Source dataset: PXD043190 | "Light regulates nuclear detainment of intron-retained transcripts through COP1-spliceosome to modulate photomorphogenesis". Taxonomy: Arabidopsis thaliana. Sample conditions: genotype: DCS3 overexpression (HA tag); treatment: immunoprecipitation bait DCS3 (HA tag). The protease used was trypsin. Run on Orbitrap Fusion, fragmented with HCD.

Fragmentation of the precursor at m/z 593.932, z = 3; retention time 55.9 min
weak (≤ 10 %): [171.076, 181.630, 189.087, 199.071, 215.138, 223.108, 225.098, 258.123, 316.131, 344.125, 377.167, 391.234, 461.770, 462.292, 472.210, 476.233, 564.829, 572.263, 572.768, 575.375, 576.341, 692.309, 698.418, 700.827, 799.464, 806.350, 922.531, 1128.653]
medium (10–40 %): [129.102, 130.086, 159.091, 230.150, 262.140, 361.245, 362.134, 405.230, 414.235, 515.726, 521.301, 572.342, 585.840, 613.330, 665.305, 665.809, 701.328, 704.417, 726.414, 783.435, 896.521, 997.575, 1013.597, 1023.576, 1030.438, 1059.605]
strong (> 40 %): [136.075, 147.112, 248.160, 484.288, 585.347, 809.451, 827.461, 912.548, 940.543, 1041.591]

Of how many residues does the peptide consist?
It has 15 residues.

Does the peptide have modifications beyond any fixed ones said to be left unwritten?
No, there is none to report.

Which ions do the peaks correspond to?
y1 147.112, y2 262.140, y3 377.167, y3(2+) 189.087, y4 476.233, y6 692.309, y7 806.350, y8(2+) 472.210, y9 1030.438, y9(2+) 515.726, y10(2+) 572.263, y11(2+) 665.305, y12(2+) 700.827, y1-18 129.102, y1-17 130.086, b2-18 199.071, b3-18 362.134, imm Y 136.075, imm W 159.091, y10(2+) isotope 572.768, y11(2+) isotope 665.809, y12(2+) isotope 701.328

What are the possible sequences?
ESYAWLSHNTDVDDK 99%
Probably mixed in: RVLDELTLTK, 2+, precursor 594.35. Ions: y2 248.160, y3 361.245, y4 462.292, b4 484.288, y5 575.375, b5 613.330, y6 704.417, b6 726.414, b7 827.461, b8 940.543, b9 1041.591